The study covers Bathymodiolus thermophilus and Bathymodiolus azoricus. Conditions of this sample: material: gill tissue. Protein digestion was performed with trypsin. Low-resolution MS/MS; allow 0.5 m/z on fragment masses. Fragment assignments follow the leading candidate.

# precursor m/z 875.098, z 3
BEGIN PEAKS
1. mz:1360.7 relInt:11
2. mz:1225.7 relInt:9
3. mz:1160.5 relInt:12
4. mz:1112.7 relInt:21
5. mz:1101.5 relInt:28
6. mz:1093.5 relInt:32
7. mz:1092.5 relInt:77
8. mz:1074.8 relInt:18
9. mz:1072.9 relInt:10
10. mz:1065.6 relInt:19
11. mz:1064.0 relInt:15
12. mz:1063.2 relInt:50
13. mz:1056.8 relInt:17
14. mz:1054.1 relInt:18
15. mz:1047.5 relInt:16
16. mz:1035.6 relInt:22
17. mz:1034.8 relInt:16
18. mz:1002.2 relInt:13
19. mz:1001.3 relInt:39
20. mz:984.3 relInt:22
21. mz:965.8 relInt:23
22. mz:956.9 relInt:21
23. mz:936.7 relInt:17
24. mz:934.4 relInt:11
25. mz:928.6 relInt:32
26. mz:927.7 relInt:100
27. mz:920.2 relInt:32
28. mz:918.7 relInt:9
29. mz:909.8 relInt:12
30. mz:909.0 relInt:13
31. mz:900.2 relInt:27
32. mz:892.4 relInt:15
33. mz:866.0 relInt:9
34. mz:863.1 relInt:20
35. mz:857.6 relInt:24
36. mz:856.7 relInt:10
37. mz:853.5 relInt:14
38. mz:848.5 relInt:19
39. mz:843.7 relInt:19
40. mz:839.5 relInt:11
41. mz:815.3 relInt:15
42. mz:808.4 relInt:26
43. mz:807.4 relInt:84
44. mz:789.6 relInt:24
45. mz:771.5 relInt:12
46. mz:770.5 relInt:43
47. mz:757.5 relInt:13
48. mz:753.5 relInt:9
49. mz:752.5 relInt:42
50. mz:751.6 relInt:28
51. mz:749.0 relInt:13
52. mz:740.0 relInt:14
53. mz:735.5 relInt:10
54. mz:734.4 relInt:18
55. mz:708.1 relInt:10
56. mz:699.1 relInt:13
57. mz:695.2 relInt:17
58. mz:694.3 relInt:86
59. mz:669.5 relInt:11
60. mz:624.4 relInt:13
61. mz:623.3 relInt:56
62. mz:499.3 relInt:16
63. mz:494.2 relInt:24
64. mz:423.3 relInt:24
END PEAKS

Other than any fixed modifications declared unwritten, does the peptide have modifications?
Yes. The peptide carries the following: oxidation on M24.

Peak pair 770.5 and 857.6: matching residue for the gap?
The match is serine (S): gap 87.1, residue mass 87.0.

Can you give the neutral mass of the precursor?
2622.272 Da, calculated as (m/z − 1.00728) × 3.

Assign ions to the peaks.
y3 +M(ox)EK = 423.3; y4 +A = 494.2; y5 +E = 623.3; y6 +A = 694.3; y7 +I = 807.4; y8 +I = 920.2; y9 +D = 1035.6; y10 +G = 1092.5; y16 2+ = 848.5; y18 2+ +SA = 927.7; y19 2+ +I = 984.3; y20 2+ +T = 1034.8; y21 2+ +G = 1063.2; b5 = 499.3; b8 +GTI = 770.5; b9 +S = 857.6; b19 2+ = 909.0; b20 2+ +I = 965.8; b21 2+ +A = 1001.3; b22 2+ +E = 1065.6; b8-H2O = 752.5; b16-H2O 2+ = 757.5; b18-H2O 2+ = 843.7; b22-H2O 2+ = 1056.8; b9-H2O or y16-H2O 2+ = 839.5; b23 2+ or a12 = 1101.5; y22 2+ or b12-NH3 = 1112.7; y5 iso1 = 624.4; y6 iso1 = 695.2; b8-H2O iso1 = 753.5; b8 iso1 = 771.5; y7 iso1 = 808.4; y10 iso1 = 1093.5

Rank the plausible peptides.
{"SIAQVGTISANSDTSVGDIIAEAM(ox)EK": 0.99}

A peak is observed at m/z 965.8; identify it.
The ion at m/z 965.8 is b20 2+, corresponding to the first 20 residues (SIAQVGTISANSDTSVGDII), charge 2+.

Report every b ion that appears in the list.
b5, b8, b9, b19, b20, b21 and b22.

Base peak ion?
Identity of m/z 927.7: y18 2+ - the last 18 residues (SANSDTSVGDIIAEAMEK), charge 2+.